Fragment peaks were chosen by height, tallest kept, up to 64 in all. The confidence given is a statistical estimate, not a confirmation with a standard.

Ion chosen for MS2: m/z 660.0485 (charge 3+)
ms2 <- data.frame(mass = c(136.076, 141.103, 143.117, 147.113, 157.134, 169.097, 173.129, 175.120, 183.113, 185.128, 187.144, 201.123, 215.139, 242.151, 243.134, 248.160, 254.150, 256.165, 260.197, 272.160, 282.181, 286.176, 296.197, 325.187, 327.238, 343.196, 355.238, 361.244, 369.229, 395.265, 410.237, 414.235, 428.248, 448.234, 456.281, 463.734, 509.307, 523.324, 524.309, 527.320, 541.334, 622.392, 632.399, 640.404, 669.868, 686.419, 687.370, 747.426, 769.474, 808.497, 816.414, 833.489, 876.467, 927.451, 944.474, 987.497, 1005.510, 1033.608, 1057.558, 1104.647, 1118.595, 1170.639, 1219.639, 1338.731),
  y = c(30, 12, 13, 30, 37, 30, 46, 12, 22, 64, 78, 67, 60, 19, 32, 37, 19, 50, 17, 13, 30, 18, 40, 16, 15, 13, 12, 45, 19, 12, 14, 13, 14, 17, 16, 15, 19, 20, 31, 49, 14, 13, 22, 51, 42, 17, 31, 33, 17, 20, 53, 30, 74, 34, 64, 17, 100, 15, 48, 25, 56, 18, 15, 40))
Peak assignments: y1+ +K 147.113, y2+ +T 248.160, y3+ +L 361.244, y4+ +Y 524.309, y5+ +Y 687.370, y6+ +E 816.414, y7+ +Q 944.474, y8+ +L 1057.558, y9+ +L 1170.639, y11+ +PA 1338.731, y11++ 669.868, b2+ +LA 185.128, b3+ +A 256.165, b4+ +V 355.238, b5+ +T 456.281, b6+ +A 527.320, b7+ +L 640.404, b9+ +PA 808.497, y7-NH3+ 927.451, y7-H2O++ 463.734, b6-H2O+ 509.307, b7-H2O+ 622.392, a2+ 157.134, a4+ 327.238, internal PA-CO 141.103, internal PA 169.097, internal LT-CO 187.144, internal LT 215.139, internal LQ 242.151, internal AVT-H2O 254.150, internal AVT 272.160, internal ALP 282.181, internal TAL 286.176, internal AAVT 343.196, internal LPAL 395.265, internal PALLQ 523.324, imm. Y 136.076
Candidate: LAAVTALPALLQEYYLTK - 99%
Modified residues: none | Mass error: +2.5 ppm | Share of listed intensity explained: 60% | Bond coverage: 15 of 17 | Protein: Tubulin-specific chaperone D (PSYICH_LOCUS5068, A0A9P0CS42) | Taxon: Psylliodes chrysocephalus | Precursor neutral mass: 1977.124 Da
Likely interfering peptide: VTIEEDGTITIK (2+, m/z 659.86): b2+ 201.123, y2+ 260.197, y6+ 632.399, y7+ 747.426, y8+ 876.467, y9+ 1005.510, y10+ 1118.595, y11+ 1219.639

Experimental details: Organism of origin: Psylliodes chrysocephalus. Recorded for this sample: material: whole body, adult females (pool of 4). Proteolytic enzyme: trypsin. Fragmentation was carried out by HCD, with Q Exactive as the instrument.